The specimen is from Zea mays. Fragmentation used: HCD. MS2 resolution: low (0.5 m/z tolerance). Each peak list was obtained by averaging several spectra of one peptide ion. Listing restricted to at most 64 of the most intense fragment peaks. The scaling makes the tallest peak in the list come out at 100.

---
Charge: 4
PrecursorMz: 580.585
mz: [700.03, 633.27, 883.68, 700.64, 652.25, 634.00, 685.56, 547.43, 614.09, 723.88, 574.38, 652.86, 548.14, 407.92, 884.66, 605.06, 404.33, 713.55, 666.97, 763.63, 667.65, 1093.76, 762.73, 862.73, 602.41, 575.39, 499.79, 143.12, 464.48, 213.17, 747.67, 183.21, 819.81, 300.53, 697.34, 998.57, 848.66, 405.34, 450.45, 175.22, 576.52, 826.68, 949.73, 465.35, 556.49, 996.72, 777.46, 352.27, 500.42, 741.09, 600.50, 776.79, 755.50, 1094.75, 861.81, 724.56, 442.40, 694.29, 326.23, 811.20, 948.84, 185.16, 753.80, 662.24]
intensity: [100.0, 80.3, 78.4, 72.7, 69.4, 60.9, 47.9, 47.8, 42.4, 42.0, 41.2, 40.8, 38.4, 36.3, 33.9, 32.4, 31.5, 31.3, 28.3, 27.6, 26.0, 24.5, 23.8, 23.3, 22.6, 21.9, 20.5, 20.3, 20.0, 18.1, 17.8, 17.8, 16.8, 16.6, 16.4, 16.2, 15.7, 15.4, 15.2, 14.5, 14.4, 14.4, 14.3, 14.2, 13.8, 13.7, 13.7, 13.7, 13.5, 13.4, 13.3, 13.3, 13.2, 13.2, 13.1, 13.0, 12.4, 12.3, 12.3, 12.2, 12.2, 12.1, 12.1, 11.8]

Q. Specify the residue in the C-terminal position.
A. Residue: lysine (K).

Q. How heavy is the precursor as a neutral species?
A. That works out to 2318.311 Da: (m/z − 1.00728) × 4.

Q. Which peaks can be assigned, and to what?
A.
y5	600.50
y6	713.55
y7	826.68
y8	883.68
y9	996.72
y10	1093.76
y10^2	547.43
y11^2	605.06
y13^2	697.34
y14^2	753.80
y15^2	811.20
y20^3	741.09
b3	352.27
b5	602.41
b7^2	407.92
b8^2	464.48
b9	998.57
b9^2	499.79
b10^2	556.49
b11^2	614.09
b14^2	747.67
b16^3 or a5	574.38
y8 13C	884.66
y10 13C	1094.75

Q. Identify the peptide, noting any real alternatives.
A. VDHLHPDLAIDPLGILRPLSK
Match confidence: very high

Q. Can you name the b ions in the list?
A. b3, b5, b7, b8, b9, b10, b11 and b14.

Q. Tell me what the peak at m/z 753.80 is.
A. At m/z 753.80 the ion is y14^2, which denotes the last 14 residues (LAIDPLGILRPLSK), charge 2+.